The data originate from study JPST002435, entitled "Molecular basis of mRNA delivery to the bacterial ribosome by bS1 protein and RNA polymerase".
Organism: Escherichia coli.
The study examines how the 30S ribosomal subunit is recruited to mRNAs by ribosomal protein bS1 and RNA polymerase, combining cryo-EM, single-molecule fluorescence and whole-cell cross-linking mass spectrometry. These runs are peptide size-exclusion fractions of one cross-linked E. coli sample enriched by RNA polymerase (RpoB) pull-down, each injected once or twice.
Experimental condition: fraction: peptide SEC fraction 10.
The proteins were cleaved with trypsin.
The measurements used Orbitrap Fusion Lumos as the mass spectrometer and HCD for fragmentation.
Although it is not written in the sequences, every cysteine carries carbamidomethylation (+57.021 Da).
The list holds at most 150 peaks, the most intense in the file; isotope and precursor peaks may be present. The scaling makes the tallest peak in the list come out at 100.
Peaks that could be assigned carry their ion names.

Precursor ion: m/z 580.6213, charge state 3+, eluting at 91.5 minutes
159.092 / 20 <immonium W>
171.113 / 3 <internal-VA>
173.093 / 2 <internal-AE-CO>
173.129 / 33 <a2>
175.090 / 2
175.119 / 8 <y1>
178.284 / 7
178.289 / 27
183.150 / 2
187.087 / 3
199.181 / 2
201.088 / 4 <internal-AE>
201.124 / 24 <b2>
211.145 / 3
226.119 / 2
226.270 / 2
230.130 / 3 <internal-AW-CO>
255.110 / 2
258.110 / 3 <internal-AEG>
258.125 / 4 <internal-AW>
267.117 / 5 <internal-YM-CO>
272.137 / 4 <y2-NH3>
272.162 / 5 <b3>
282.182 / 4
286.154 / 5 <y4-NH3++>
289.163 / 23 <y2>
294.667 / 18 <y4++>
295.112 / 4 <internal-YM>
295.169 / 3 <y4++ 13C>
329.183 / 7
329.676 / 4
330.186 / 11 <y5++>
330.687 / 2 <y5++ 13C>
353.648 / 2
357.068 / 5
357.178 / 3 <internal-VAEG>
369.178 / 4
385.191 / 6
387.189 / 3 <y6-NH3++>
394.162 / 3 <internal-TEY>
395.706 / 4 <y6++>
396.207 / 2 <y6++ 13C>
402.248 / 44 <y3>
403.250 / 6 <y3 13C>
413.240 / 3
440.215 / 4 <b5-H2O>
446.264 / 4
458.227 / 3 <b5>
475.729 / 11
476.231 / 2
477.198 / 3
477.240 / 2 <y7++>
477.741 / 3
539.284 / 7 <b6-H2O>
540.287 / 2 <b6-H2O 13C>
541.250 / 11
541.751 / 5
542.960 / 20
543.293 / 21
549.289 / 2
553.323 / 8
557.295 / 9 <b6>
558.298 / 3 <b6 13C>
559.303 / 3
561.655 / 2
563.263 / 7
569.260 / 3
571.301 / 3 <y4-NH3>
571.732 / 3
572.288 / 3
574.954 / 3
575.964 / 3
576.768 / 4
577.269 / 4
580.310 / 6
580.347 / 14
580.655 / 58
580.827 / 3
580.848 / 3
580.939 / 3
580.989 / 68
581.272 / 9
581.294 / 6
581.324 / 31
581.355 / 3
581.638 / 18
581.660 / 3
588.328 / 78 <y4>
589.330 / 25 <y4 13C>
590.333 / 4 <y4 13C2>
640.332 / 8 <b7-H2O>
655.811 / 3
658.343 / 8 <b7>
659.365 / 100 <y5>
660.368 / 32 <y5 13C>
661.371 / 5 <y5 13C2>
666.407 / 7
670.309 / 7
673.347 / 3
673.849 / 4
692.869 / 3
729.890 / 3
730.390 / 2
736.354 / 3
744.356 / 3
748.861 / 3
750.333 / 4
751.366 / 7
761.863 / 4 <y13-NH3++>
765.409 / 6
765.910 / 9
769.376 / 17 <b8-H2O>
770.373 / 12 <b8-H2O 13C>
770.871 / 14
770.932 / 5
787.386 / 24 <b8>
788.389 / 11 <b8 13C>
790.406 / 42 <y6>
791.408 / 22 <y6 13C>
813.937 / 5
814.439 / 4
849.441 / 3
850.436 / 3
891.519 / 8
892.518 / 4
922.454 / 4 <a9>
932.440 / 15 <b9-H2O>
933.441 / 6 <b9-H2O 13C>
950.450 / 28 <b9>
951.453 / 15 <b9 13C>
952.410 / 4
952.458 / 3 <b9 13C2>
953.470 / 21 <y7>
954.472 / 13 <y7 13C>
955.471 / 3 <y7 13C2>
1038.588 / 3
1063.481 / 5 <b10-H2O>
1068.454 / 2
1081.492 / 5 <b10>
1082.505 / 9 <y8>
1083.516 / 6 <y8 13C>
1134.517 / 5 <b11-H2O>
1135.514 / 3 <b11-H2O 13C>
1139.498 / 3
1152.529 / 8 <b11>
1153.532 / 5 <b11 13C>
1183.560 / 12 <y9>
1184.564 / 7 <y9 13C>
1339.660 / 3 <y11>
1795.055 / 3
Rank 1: TVAEGVTEYMAWLNR (99%)
Theoretical neutral mass: 1738.8349 Da | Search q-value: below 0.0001 | Protein match: ADP-L-glycero-D-manno-heptose-6-epimerase (hldD, P67911) | Protein positions: 294-308 | Order taken from the database: T1-V2
Probably mixed in: LPALFCFPQILQHR, 3+, precursor 580.65. Ions: b2 211.145, b3 282.182, y4 553.323, y5 666.407, b7 849.441, y7 891.519, y8 1038.588